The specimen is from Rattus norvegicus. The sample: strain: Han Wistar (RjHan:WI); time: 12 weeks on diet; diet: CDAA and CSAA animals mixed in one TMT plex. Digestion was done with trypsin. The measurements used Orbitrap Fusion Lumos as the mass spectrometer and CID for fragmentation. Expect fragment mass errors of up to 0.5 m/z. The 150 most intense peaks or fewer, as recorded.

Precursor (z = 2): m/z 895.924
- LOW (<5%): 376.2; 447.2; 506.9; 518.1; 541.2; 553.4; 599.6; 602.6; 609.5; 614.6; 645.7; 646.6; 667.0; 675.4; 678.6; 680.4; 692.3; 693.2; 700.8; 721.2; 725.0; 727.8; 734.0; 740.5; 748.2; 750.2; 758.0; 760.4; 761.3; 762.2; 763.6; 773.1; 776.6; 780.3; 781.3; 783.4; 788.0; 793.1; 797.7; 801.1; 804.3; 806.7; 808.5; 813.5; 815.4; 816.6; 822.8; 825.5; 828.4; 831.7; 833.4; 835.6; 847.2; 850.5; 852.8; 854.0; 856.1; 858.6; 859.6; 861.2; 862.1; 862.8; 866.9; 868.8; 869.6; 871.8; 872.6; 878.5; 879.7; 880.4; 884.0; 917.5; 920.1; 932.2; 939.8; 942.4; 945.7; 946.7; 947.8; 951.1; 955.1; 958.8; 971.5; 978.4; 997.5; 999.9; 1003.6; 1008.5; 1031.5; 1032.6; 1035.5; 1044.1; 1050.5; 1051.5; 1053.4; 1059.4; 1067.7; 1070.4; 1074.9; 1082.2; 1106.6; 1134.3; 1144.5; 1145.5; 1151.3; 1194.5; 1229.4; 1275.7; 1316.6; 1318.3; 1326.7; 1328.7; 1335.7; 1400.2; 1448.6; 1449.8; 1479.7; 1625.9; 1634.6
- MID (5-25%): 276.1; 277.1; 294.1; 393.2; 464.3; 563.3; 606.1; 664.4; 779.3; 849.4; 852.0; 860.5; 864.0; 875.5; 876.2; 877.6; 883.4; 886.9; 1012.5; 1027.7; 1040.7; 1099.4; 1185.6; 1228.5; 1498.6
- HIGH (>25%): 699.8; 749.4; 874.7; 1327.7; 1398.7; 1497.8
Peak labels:
* 294.1 = y2 +QM[+15.9949]
* 393.2 = y3 +V
* 464.3 = y4 +A
* 563.3 = y5 +V
* 692.3 = y6 +E
* 779.3 = y7 +S
* 942.4 = y8 +Y
* 1070.4 = y9 +Q
* 1185.6 = y10 +D
* 849.4 = b5
* 1012.5 = b6 +Y
* 1228.5 = b8 +SE
* 1327.7 = b9 +V
* 1398.7 = b10 +A
* 1497.8 = b11 +V
* 1625.9 = b12 +Q
* 276.1 = y2-H2O
* 376.2 = y3-NH3
* 1479.7 = b11-H2O
* 886.9 = precursor-H2O++
* 693.2 = y6 13C
* 780.3 = y7 13C
* 850.5 = b5 13C
* 1229.4 = b8 13C
* 1328.7 = b9 13C
* 1498.6 = b11 13C
Sequences that fit:
1) [+229.1629]-NYVDQYSEVAVQM[+15.9949] | very strong, 99%
Modifications: a TMT 6/10/11-plex tag on the N-terminus and oxidation on M13; Molecular formula: C75[13C]4H120N17[15N]O27S; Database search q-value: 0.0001; Source protein: Prosaposin (Psap, P10960); Species: Rattus norvegicus; Order not shown by the fragments: N1-V3